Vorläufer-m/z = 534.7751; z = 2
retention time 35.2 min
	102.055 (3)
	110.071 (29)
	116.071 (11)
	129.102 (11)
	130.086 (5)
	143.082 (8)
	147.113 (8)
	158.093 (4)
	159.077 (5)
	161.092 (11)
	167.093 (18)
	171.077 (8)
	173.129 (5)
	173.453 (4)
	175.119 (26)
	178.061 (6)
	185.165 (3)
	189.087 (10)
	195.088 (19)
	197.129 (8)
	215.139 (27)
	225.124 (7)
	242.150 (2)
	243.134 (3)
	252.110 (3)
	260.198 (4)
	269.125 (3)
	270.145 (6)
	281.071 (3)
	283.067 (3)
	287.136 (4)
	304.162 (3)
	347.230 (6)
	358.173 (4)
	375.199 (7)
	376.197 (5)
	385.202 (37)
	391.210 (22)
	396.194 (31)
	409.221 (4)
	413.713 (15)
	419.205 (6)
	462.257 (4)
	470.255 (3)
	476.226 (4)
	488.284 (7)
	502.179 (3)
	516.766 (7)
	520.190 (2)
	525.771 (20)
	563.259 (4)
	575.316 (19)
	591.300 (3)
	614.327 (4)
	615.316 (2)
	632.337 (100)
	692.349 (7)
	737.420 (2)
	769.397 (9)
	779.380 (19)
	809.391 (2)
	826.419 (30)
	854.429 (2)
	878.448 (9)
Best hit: ELGHGSLAER
Certainty: very strong, 99%
PTMs: none; Bond coverage: 9 of 9; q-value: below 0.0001; Source protein: Polyribonucleotide nucleotidyltransferase (pnp, Q8RIA1); Position in protein: 413-422; Taxon: Fusobacterium nucleatum; Residues whose order the peaks leave open: none
Matched peaks: 175.119: y1 | 304.162: y2 | 375.199: y3 | 488.284: y4 | 575.316: y5 | 632.337: y6 | 769.397: y7 | 385.202: y7++ | 826.419: y8 | 413.713: y8++ | 470.255: y9++ | 243.134: b2 | 158.093: y1-NH3 | 287.136: y2-NH3 | 358.173: y3-NH3 | 614.327: y6-H2O | 615.316: y6-NH3 | 376.197: y7-H2O++ | 809.391: y8-NH3 | 225.124: b2-H2O | 419.205: b4-H2O | 476.226: b5-H2O | 563.259: b6-H2O | 102.055: a1 | 215.139: a2 | 525.771: prec-H2O++ | 167.093: int(GH-CO) | 195.088: int(GH) | 252.110: int(GHG) | 110.071: H immonium
Another precursor seems to contribute: STVSTEDSIK/2 at m/z 533.77, with 147.113: y1 | 189.087: b2 | 260.198: y2 | 347.230: y3 | 462.257: y4 | 591.300: y5 | 692.349: y6 | 779.380: y7 | 878.448: y8

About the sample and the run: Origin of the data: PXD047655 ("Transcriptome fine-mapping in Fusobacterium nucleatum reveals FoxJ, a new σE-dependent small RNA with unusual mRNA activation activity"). Organism of origin: Fusobacterium nucleatum subsp. nucleatum ATCC 23726. The sample: strain: ATCC 23726; material: cells; genome: NZ_CP028109.1. Digested with trypsin. Precursors were fragmented using HCD; instrument: Orbitrap Fusion.